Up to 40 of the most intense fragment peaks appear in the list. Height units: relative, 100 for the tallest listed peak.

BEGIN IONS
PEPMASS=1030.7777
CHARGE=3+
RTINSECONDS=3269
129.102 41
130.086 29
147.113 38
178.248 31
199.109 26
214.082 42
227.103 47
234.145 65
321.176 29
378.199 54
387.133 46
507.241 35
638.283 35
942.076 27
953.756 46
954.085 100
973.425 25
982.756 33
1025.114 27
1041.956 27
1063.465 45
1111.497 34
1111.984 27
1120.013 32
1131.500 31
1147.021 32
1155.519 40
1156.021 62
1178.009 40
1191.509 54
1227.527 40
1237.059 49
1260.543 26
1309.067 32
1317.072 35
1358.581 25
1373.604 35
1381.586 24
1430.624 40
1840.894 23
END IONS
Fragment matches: y1 147.113, y2 234.145, y3 321.176, y4 378.199, y5 507.241, y6 638.283, y11 1131.500, y12 1260.543, y20++ 1063.465, y21++ 1120.013, y22++ 1155.519, y23++ 1237.059, y24++ 1317.072, y25++ 1381.586, y26+++ 953.756, y27+++ 982.756, y1-H2O 129.102, y1-NH3 130.086, y21-NH3++ 1111.497, y22-NH3++ 1147.021, b3-H2O 214.082, parent-NH3+++ 1025.114, PE-CO internal 199.109, PE internal 227.103, PEC(+57.02) internal 387.133, y26+++ isotope 954.085, y22++ isotope 1156.021
Top hit: GSSPEC(+57.02)YAISLLNEGTIETSYAAMEGSSK with a calcium ion in place of two protons (+37.947 Da); the site is not settled, probability 90%

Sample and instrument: The sample was sourced from Prevotella intermedia ATCC 25611 = DSM 20706. Sample details: strain: ATCC 25611. enzyme=trypsin. Data acquired on Orbitrap Fusion Lumos.